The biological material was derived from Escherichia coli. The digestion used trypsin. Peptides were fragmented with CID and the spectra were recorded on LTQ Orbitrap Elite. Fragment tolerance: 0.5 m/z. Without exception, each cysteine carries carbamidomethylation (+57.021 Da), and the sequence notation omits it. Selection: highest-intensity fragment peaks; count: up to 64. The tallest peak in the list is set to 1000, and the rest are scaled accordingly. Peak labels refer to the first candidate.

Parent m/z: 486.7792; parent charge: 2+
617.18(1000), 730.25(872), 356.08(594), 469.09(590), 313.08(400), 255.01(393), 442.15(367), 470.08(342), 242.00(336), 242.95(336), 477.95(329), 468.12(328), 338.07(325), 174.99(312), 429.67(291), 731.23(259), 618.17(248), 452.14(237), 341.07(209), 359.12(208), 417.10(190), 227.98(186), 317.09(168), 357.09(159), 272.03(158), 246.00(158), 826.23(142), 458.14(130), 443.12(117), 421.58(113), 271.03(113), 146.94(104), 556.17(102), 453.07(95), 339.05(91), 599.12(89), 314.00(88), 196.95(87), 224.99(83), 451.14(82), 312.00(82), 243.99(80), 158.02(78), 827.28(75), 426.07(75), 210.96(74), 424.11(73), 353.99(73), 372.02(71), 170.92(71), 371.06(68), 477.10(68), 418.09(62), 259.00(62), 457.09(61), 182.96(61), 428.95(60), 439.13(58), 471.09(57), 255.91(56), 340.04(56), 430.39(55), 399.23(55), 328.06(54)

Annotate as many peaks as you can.
y1 (146.94), b3-H2O (224.99), y2-H2O (227.98), b3 (242.95), y2 (246.00), a4 (328.06), b4-H2O (338.07), b4 (356.08), b4 isotope (357.09), y4 (417.10), y4 isotope (418.09), y8 2+ (429.67), y9 2+ (458.14), b5-NH3 (468.12), p-H2O 2+ (477.95), b6 (556.17), y6 (617.18), y6 isotope (618.17), y7 (730.25), y7 isotope (731.23), b9 (826.23), b9 isotope (827.28)

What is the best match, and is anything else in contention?
GGKLEAGNVK 99%

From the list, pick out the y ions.
y1, y2, y4, y6, y7, y8 and y9.

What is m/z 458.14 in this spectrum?
m/z: 458.14 | Ion: y9 2+ | Description: the last 9 residues (GKLEAGNVK), charge 2+

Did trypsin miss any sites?
Yes, 1: after K3.

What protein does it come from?
Flagella basal body P-ring formation protein FlgA (flgA, P75933), residues 107 to 116.